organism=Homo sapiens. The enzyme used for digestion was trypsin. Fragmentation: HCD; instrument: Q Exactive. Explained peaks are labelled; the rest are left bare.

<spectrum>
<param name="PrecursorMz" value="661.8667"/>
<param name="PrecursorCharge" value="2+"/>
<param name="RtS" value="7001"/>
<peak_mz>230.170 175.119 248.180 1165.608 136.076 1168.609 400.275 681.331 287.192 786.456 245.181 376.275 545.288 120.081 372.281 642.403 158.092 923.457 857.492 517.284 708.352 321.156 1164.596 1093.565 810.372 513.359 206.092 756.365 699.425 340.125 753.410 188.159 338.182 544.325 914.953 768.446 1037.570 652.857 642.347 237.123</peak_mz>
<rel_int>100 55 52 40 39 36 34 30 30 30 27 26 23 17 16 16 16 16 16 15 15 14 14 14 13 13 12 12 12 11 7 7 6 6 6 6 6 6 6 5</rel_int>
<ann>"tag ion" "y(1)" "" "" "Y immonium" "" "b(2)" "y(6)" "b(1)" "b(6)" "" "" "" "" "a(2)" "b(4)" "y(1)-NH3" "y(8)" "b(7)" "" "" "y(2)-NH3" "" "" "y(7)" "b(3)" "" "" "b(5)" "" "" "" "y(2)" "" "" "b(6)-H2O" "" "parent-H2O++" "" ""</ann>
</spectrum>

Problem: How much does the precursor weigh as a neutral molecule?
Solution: 1321.719 Da, i.e. (m/z − 1.00728) × 2.

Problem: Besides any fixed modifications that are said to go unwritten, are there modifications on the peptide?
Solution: Modified: yes (a TMT 6/10/11-plex tag on the N-terminus).

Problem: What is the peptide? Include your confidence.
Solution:
* [+229.1629]-GLIEGSAQYR (prob. 99%)

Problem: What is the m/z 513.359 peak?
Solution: For m/z 513.359, the assignment is b(3): the first 3 residues (GLI), charge 1+.

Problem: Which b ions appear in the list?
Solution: b1, b2, b3, b4, b5, b6 and b7.

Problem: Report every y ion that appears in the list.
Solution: y1, y2, y6, y7 and y8.